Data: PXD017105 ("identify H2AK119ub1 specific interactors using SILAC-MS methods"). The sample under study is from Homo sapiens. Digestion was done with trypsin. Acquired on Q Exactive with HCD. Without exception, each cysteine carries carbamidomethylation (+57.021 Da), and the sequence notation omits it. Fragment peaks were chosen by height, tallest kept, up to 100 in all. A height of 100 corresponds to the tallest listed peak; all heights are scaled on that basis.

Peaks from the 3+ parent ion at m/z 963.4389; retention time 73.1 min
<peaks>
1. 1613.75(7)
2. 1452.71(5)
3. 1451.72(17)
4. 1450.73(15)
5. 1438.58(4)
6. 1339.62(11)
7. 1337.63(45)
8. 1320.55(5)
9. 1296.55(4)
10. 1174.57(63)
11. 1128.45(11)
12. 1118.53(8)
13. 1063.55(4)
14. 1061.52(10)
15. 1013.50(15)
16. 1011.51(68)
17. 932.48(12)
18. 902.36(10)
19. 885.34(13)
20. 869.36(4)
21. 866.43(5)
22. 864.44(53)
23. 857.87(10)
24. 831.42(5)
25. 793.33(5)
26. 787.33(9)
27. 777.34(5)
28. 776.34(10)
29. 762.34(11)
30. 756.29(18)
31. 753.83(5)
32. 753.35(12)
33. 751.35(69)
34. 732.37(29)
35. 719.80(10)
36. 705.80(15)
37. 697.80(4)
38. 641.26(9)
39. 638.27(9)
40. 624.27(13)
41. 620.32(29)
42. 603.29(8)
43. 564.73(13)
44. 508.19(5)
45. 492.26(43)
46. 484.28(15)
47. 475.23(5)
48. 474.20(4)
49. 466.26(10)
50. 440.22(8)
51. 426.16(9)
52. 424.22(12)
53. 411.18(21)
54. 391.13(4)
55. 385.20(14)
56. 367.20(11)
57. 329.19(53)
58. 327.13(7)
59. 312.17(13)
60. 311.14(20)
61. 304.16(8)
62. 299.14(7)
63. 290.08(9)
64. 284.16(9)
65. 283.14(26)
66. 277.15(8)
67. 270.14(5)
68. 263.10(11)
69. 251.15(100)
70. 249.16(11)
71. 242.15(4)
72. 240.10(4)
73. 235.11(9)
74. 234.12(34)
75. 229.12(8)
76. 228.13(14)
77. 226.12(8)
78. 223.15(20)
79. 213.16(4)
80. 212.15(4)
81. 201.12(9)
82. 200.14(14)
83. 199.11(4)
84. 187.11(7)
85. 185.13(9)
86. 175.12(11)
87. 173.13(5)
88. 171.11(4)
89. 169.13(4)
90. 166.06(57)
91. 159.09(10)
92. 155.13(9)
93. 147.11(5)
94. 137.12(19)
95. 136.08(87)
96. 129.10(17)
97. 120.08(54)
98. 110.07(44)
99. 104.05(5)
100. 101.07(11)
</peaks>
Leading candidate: IHCETDEKDFYLYYFLMQYPGR (almost certain, 99%)
Chemical formula: C134H186N30O38S2; Calculated monoisotopic mass: 2887.2986 Da; Intensity explained: 66%; Backbone bonds with an ion: 16 of 21; Observed mass: 2887.295 Da
Annotated peaks: 101.07 immonium Q, 104.05 immonium M, 110.07 immonium H, 120.08 immonium F, 136.08 immonium Y, 175.12 y1+, 223.15 a2+, 235.11 DF-CO internal, 249.16 YL-CO internal, 251.15 b2+, 263.10 DF internal, 277.15 YL internal, 283.14 FY-CO internal, 290.08 CE internal, 299.14 YY-CO internal, 311.14 FY internal, 312.17 y3-NH3+, 327.13 YY internal, 329.19 y3+, 391.13 CET internal, 411.18 b3+, 424.22 FYL internal, 426.16 DFY internal, 440.22 YLY internal, 474.20 YYF internal, 475.23 y4-NH3+, 492.26 y4+, 564.73 b9++, 603.29 y5-NH3+, 620.32 y5+, 638.27 b10++, 719.80 b11++, 751.35 y6+, 756.29 b6+, 776.34 b12++, 857.87 b13++, 864.44 y7+, 885.34 b7+, 1011.51 y8+, 1128.45 b9+, 1174.57 y9+, 1337.63 y10+, 1438.58 b11+, 1450.73 y11+, 1451.72 y11+ isotope